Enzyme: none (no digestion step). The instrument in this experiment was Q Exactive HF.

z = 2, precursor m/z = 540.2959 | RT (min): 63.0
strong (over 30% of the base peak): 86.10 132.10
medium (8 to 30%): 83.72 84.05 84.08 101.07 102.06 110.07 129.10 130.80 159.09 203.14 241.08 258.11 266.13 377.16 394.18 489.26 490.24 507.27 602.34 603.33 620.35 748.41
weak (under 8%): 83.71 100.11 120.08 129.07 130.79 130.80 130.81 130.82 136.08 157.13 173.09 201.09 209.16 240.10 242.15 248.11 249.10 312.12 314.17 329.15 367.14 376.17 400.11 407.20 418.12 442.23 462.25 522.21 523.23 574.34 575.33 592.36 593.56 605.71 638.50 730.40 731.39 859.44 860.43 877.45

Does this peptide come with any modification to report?
The answer is no.

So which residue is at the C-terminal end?
That is leucine or isoleucine (L/I).

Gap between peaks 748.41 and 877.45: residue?
A residue mass of 129.04, that of glutamate (E), matches the observed gap of 129.04.

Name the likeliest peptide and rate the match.
QHQLIQEAL
Estimated probability: 99%

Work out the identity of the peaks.
| m/z | ion |
|---|---|
| 84.05 | imm. E-H2O |
| 86.10 | imm. L/I |
| 101.07 | a1+ |
| 102.06 | imm. E |
| 110.07 | imm. H |
| 132.10 | y1+ |
| 173.09 | internal EA-CO |
| 201.09 | internal EA |
| 203.14 | y2+ |
| 240.10 | internal QE-H2O |
| 242.15 | internal QL |
| 248.11 | b2-H2O+ |
| 249.10 | b2-NH3+ |
| 258.11 | internal QE |
| 266.13 | b2+ |
| 314.17 | y3-H2O+ |
| 329.15 | internal QEA |
| 376.17 | b3-H2O+ |
| 377.16 | b3-NH3+ |
| 394.18 | b3+ |
| 442.23 | y4-H2O+ |
| 489.26 | b4-H2O+ |
| 490.24 | b4-NH3+ |
| 507.27 | b4+ |
| 592.36 | a5+ |
| 602.34 | b5-H2O+ |
| 603.33 | b5-NH3+ |
| 620.35 | b5+ |
| 730.40 | b6-H2O+ |
| 731.39 | b6-NH3+ |
| 748.41 | b6+ |
| 859.44 | b7-H2O+ |
| 860.43 | b7-NH3+ |
| 877.45 | b7+ |

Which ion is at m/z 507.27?
m/z 507.27 is labelled b4+, which refers to the first 4 residues (QHQL), charge 1+.

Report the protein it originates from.
Alpha-actinin-4 (ACTN4, O43707), residues 710 to 718.

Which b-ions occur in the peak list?
b2, b3, b4, b5, b6 and b7.